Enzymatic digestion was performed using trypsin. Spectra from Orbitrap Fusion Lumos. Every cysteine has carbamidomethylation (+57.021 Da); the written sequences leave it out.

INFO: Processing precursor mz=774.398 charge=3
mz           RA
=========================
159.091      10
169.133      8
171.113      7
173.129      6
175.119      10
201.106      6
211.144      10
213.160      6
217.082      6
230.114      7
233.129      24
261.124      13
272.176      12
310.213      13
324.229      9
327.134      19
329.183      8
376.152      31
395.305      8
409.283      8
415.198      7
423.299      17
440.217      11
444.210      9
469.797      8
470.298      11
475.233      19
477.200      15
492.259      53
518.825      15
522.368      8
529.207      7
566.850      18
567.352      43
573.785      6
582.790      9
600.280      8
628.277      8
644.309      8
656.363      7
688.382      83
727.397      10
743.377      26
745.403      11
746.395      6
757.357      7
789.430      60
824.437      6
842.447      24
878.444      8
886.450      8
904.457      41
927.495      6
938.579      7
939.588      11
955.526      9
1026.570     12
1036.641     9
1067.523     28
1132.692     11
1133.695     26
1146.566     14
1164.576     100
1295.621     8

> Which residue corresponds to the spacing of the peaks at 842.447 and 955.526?
The gap comes to 113.079. The residue that fits is leucine or isoleucine (L/I), residue mass 113.084.

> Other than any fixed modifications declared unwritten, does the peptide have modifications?
None.

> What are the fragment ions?
y1 = 175.12, y4 = 492.26, y6 = 688.38, y7 = 789.43, y8 = 904.46, y9 = 1067.52, y10 = 1164.58, y10(2+) = 582.79, y11 = 1295.62, b3 = 415.20, b5 = 644.31, b6 = 743.38, b7 = 842.45, b8 = 955.53, b9 = 1026.57, y4-NH3 = 475.23, y8-H2O = 886.45, y10-H2O = 1146.57, y10-H2O(2+) = 573.79, b7-H2O = 824.44, a2 = 272.18, internal VL = 213.16, internal DT = 217.08, internal TQ = 230.11, internal PY-CO = 233.13, internal PY = 261.12, internal TQV = 329.18, internal PYD = 376.15, internal DTQV = 444.21, internal PYDT = 477.20, imm(W) = 159.09

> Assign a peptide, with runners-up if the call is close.
WLDTQVVLAMPYDTPVPGYR
Chance of being right: 0.99
Runners-up: none